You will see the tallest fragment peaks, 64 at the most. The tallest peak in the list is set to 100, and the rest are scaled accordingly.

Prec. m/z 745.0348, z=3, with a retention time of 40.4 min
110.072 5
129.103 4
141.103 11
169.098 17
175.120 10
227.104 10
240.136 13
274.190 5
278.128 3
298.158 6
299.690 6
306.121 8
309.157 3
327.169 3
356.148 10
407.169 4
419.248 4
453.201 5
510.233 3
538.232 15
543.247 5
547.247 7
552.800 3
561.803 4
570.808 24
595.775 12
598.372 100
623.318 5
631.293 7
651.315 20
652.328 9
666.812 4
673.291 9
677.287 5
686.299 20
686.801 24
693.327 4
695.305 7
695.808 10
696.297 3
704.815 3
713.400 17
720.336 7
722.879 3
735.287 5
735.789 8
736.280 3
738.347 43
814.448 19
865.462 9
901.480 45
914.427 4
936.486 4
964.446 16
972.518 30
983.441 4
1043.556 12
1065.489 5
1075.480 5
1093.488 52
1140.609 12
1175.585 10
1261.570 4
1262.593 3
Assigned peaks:
  175.120 y(1)
  274.190 y(2)
  598.372 y(5)
  299.690 y(5)^2
  713.400 y(6)
  814.448 y(7)
  901.480 y(8)
  972.518 y(9)
  1043.556 y(10)
  1140.609 y(11)
  570.808 y(11)^2
  538.232 b(5)
  651.315 b(6)
  738.347 b(7)
  964.446 b(9)
  1093.488 b(10)
  547.247 b(10)^2
  595.775 b(11)^2
  1261.570 b(12)
  631.293 b(12)^2
  666.812 b(13)^2
  561.803 y(11)-18^2
  720.336 b(7)-18
  1075.480 b(10)-18
  510.233 a(5)
  623.318 a(6)
  1065.489 a(10)
  141.103 int. PA-28
  169.098 int. PA
  227.104 int. PE
  240.136 int. PAA
  327.169 int. PAAS
  356.148 int. PEE
  453.201 int. PEEP
  543.247 int. PAASTD
  110.072 imm. H
Call: DGDIHLSPEEPAASTDPNIVR
Confidence: 0.99
Calculated mass: 2232.0659 Da
Protein: Transcription initiation factor TFIID subunit 7-like (TAF7L, Q5H9L4)
Organism: Homo sapiens

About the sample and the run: Species sampled: Homo sapiens. Fragmentation = HCD.